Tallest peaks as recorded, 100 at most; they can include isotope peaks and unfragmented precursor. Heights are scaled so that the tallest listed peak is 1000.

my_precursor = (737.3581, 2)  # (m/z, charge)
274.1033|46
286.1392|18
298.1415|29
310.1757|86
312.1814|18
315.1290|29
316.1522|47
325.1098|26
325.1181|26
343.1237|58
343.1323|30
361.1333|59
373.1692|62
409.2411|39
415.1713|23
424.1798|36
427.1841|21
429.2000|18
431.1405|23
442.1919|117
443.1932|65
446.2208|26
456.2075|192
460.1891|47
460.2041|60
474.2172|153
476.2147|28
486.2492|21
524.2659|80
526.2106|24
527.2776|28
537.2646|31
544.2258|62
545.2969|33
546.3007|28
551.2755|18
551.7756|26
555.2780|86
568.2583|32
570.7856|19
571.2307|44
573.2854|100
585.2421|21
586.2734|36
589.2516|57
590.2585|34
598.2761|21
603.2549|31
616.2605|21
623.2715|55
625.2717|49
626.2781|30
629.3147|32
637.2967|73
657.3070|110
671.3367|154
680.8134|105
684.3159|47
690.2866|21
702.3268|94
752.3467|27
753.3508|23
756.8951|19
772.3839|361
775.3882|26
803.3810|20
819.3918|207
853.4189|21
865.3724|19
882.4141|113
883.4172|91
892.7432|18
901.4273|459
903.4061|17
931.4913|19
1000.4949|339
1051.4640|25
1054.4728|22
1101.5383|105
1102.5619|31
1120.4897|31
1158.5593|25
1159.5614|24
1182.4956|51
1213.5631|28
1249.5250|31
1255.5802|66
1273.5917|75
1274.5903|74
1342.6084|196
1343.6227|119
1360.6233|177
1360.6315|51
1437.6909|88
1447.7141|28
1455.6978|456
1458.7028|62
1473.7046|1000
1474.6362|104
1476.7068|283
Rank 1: ISDGTVETFDVYK
Confidence in the match: confident
Formula: C66H100N14O24 | Error: -1.2 ppm | Matched intensity: 57% | Organism: Akkermansia muciniphila | Observed mass: 1472.702 Da | Cleavage: one end was not made by the enzyme | Residues whose order the peaks leave open: Y12-K13
Ion assignments: 274.1033 int. DGT, 298.1415 b3-H2O, 310.1757 y2, 316.1522 b3, 361.1333 int. SDGT, 373.1692 b4, 409.2411 y3, 446.2208 a5, 456.2075 b5-H2O, 474.2172 b5, 524.2659 y4, 551.2755 y9^2+, 555.2780 b6-H2O, 570.7856 y10-H2O^2+, 573.2854 b6, 637.2967 y11^2+, 671.3367 y5, 680.8134 y12^2+, 684.3159 b7-H2O, 702.3268 b7, 772.3839 y6, 803.3810 b8, 901.4273 y7, 1000.4949 y8, 1101.5383 y9, 1158.5593 y10, 1159.5614 y10 13C, 1255.5802 y11-H2O, 1273.5917 y11, 1274.5903 y11 13C, 1342.6084 y12-H2O, 1343.6227 y12-H2O 13C, 1360.6233 y12, 1473.7046 p

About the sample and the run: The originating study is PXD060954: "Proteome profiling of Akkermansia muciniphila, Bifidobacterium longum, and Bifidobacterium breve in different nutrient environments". Biological source: Akkermansia muciniphila ATCC BAA-835. Recorded for this sample: strain: ATCC BAA-835; treatment: monoculture; medium: BHI base medium; material: cell pellet; time: 24 h. Peptides were generated by digestion with trypsin. Acquisition was done on timsTOF Pro.